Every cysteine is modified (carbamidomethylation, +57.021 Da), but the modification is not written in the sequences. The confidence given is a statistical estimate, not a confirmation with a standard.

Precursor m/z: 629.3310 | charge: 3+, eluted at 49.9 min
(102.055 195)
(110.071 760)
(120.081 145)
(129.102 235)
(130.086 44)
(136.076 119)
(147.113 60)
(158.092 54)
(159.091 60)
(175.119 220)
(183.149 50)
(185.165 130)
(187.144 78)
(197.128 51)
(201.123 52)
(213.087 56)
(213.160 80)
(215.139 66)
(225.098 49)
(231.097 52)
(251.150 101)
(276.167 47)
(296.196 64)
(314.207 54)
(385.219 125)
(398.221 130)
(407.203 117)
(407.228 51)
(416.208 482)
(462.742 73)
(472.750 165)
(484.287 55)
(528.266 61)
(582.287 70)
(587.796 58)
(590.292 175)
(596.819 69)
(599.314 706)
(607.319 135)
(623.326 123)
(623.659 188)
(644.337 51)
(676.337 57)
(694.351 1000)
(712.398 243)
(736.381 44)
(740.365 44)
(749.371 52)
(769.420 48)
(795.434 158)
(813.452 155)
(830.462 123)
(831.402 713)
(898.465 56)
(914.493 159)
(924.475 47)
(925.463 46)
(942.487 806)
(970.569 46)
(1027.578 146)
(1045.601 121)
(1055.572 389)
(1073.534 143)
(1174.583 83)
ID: RLDVDITELHSW(diox)ITR (prob. 0.90)
Molecular formula: C82H132N24O27 | Share of listed intensity explained: 86% | Bond coverage: 12 of 14 | From protein: Dystrophin (DMD, P11532) | Taxon: Homo sapiens | Order taken from the database: R1-D3
Annotated peaks:
694.351: y5
942.487: b8
110.071: imm H
831.402: y6
599.314: b5
416.208: y6^2
1055.572: b9
712.398: b6
175.119: y1
102.055: imm E
623.659: parent-17^3
590.292: y4-17
472.750: y7^2
914.493: a8
795.434: b7-18
813.452: b7
1027.578: a9
1073.534: y8
607.319: y4
398.221: b7-18^2
385.219: b3
623.326: parent-18^3
407.203: y6-18^2
251.150: int. LH
1174.583: y9
187.144: int. IT-28
462.742: b8-18^2
582.287: b5-17
596.819: b10^2
215.139: int. IT
528.266: y8-18^2
159.091: imm W
587.796: y9^2
676.337: y5-18
213.087: int. TE-18
484.287: b4
158.092: y1-17
749.371: b12^2
231.097: int. TE
644.337: y10^2
407.228: b7^2
197.128: int. IT-18
225.098: int. HS
276.167: y2
924.475: b8-18
925.463: b8-17
740.365: b12-18^2

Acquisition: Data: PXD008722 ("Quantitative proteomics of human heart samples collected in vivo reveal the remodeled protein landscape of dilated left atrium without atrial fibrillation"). Taxonomy: Homo sapiens. Tissue homogenized, TCA precipitated, reduced/alkylated, Lys-C/trypsin in-solution digest, C18 SepPak desalting, high-pH reversed-phase prefractionation into 12 fractions; nano-LC C18 1 h gradient, Q Exactive HF, positive ESI, data-dependent Top12 HCD. The proteins had been digested by trypsin. Method used for fragmentation: HCD.